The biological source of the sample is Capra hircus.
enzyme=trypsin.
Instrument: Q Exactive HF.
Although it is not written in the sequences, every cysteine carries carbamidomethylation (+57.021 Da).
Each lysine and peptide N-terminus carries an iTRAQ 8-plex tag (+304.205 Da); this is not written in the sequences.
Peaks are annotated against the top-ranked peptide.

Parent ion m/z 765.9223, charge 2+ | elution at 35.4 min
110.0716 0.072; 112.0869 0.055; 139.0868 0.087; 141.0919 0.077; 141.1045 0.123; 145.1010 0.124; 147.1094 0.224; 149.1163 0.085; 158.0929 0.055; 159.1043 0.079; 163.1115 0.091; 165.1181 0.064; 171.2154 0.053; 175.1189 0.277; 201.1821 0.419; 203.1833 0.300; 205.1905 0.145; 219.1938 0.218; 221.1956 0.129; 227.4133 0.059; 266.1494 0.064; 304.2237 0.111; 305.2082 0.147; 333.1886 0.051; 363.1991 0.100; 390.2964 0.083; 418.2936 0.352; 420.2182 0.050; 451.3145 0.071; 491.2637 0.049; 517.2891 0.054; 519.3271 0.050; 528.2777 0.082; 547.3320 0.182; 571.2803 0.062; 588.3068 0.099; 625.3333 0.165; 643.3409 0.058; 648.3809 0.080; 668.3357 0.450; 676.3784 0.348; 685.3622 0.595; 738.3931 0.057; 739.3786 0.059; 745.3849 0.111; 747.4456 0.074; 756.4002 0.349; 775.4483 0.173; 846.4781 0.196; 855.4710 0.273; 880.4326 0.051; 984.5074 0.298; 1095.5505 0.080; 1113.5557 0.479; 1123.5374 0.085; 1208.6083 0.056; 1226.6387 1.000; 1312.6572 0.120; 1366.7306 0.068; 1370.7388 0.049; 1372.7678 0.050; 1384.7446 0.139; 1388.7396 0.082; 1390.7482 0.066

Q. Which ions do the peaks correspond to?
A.
  175.1189 y1
  333.1886 y3
  420.2182 y4
  491.2637 y5
  588.3068 y6
  685.3622 y7
  756.4002 y8
  855.4710 y9
  984.5074 y10
  1113.5557 y11
  418.2936 b1
  547.3320 b2
  676.3784 b3
  775.4483 b4
  846.4781 b5
  158.0929 y1-NH3
  571.2803 y6-NH3
  668.3357 y7-NH3
  738.3931 y8-H2O
  739.3786 y8-NH3
  1095.5505 y11-H2O
  390.2964 a1
  648.3809 a3
  266.1494 int. APP
  112.0869 imm. R-NH3

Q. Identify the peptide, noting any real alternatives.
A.
  LEEVAPPASGTR - 99%

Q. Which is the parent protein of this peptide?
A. Endophilin-B2 (A0A8C2SHM9), residues 431 to 442 (not unique: other genes encoding it, 7).

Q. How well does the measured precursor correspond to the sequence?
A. We calculate m/z 765.9251, so the error is -3.6 ppm.

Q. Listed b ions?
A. b1, b2, b3, b4 and b5.